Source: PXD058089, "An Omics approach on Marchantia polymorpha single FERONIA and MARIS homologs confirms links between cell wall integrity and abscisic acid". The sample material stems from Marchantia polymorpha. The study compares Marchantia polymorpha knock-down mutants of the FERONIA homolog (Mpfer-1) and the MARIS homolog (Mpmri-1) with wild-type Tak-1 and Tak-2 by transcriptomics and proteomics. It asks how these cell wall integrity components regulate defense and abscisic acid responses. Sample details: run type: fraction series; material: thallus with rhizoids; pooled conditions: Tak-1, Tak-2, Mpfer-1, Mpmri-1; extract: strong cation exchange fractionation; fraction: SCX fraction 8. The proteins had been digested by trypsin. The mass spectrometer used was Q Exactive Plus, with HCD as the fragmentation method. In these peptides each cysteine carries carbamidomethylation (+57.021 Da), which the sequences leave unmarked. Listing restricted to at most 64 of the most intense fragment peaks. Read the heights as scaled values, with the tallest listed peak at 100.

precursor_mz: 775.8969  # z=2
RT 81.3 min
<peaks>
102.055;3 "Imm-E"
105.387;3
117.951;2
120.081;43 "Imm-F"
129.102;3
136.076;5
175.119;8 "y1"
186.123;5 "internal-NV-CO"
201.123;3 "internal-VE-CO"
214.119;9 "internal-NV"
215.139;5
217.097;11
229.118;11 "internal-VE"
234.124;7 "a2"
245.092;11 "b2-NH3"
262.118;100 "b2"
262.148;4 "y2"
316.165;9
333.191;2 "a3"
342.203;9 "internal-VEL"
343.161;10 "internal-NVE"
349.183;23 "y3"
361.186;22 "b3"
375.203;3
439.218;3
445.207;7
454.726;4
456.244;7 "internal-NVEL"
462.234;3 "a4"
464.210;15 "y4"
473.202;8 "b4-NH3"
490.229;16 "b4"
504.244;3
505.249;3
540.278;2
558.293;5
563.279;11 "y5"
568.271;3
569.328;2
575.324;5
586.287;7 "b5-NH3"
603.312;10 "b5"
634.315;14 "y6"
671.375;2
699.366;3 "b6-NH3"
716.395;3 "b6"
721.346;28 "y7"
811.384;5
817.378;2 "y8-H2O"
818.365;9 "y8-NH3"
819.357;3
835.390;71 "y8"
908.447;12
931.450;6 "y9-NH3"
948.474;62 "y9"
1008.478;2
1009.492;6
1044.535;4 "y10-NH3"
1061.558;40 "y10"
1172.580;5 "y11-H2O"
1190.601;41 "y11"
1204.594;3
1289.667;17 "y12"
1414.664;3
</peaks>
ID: FNVELLNSAVDSSR
Conf.: 99%
Modifications: none; Elemental formula: C66H107N19O24; Monoisotopic mass: 1549.7736 Da; Mass error: +3.6 ppm; Share of listed intensity explained: 85%; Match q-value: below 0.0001; Source protein: FAD-binding PCMH-type domain-containing protein (MARPO_0013s0153, A0A2R6XIP6); Position in protein: 1348-1361; Organism: Marchantia polymorpha; Stretches of unproven order: F1-N2